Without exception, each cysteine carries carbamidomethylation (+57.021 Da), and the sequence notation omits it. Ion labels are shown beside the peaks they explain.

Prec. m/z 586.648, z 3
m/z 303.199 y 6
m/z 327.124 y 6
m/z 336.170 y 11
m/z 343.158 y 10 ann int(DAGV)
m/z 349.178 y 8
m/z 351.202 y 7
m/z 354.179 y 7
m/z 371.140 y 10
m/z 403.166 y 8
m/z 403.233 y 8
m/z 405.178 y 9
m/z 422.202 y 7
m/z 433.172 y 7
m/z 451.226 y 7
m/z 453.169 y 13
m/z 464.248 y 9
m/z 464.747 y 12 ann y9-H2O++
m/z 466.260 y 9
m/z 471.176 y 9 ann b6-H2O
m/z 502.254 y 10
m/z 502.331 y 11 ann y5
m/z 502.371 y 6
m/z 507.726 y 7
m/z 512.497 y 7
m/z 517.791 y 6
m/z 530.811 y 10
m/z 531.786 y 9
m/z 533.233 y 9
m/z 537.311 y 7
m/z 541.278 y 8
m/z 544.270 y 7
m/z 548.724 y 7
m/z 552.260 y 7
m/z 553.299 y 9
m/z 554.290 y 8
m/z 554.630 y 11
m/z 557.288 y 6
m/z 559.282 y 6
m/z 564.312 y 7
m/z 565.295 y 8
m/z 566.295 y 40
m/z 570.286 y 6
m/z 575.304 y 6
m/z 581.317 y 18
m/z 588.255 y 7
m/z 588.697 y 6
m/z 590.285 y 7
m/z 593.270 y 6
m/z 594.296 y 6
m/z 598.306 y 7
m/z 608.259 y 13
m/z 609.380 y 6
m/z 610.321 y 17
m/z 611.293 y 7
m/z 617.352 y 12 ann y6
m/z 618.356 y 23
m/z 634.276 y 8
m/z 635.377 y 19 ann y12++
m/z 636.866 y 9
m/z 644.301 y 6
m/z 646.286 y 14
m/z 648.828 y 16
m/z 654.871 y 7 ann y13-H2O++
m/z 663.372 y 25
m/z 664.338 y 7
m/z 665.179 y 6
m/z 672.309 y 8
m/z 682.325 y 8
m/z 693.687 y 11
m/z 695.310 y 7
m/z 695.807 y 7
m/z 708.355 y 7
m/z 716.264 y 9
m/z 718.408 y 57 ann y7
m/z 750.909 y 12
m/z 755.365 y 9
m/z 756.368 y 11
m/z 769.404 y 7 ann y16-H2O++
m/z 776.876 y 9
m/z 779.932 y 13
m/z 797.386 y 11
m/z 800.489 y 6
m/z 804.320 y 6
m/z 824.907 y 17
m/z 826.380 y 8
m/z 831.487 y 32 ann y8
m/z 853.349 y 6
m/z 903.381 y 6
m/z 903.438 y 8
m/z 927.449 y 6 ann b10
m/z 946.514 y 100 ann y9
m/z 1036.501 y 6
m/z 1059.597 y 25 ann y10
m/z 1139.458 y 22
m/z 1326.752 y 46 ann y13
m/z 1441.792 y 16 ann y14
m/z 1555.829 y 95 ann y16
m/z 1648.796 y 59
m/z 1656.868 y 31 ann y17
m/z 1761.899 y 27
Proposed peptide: TTGGDGPLLDLTDAGVKK
P(correct): 0.99
Modifications: none; Bond coverage: 11 of 17; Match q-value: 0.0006; Species: Caulobacter vibrioides; Precursor neutral mass: 1756.922 Da; Residues whose order the peaks leave open: P7-L8, A14-K18

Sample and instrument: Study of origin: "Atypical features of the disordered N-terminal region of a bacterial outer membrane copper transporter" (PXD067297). Sampled organism(s): Caulobacter vibrioides NA1000. Sample conditions: strain: NA1000; medium: PYE. Digestion was done with trypsin. Instrument = timsTOF Pro.